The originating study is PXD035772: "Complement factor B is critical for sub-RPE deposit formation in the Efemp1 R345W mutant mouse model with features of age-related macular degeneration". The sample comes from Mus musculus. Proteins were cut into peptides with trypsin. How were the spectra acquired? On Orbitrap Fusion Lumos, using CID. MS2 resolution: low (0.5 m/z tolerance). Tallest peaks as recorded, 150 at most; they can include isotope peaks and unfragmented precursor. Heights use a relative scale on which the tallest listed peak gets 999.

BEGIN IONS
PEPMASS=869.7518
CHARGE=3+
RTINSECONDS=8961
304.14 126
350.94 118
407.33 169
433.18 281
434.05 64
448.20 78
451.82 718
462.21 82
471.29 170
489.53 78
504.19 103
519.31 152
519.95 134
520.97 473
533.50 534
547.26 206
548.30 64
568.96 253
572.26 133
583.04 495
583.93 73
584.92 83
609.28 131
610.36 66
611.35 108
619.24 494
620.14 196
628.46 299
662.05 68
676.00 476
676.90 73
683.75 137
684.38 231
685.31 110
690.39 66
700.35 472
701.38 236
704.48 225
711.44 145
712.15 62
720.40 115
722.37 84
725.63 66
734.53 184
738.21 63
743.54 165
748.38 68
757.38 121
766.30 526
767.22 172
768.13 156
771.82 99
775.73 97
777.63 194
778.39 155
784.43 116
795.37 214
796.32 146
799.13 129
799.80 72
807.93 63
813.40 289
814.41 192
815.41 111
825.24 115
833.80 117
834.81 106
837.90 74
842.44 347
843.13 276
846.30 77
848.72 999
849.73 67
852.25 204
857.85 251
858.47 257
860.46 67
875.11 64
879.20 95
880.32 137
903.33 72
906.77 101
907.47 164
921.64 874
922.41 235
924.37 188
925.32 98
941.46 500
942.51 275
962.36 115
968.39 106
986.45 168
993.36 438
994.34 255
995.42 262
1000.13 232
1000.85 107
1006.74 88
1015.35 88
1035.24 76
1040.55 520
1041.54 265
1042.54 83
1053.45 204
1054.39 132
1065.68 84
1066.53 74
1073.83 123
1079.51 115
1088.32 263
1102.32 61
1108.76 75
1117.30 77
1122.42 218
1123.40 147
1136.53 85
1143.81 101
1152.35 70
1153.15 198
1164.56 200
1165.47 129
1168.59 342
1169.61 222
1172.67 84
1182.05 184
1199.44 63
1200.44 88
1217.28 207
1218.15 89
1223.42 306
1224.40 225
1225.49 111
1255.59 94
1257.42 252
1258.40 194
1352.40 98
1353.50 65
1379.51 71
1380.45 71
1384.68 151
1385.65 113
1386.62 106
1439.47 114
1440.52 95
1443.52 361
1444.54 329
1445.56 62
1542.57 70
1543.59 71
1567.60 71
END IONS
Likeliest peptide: [TMT6plex]-NDLQLQVQSETENLM[Oxidation]DAEER
Confidence in the match: confident
Molecular formula: C103[13C]4H176N29[15N]O43S
Theoretical neutral mass: 2606.2333 Da
Error: +0.1 ppm
Share of listed intensity explained: 37%
Cleavages seen: 17 of 19
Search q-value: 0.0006
Protein match: Myosin, heavy polypeptide 13, skeletal muscle (Myh13, B1AR69)
Residues: 889-908
Ions assigned: 304.14 y2, 433.18 y3, 504.19 y4, 619.24 y5, 766.30 y6, 879.20 y7, 993.36 y8, 1122.42 y9, 1223.42 y10, 1439.47 y12, 720.40 y12^2+, 1567.60 y13, 784.43 y13^2+, 833.80 y14^2+, 572.26 b3, 700.35 b4, 813.40 b5, 941.46 b6, 1040.55 b7, 520.97 b7^2+, 1168.59 b8, 1255.59 b9, 1384.68 b10, 743.54 b11^2+, 807.93 b12^2+, 921.64 b14^2+, 1217.28 b19^2+, 795.37 b5-H2O, 434.05 y3 iso1, 620.14 y5 iso1, 701.38 b4 iso1, 767.22 y6 iso1, 814.41 b5 iso1, 942.51 b6 iso1, 994.34 y8 iso1, 1041.54 b7 iso1, 1123.40 y9 iso1, 1169.61 b8 iso1, 1224.40 y10 iso1, 1385.65 b10 iso1, 1440.52 y12 iso1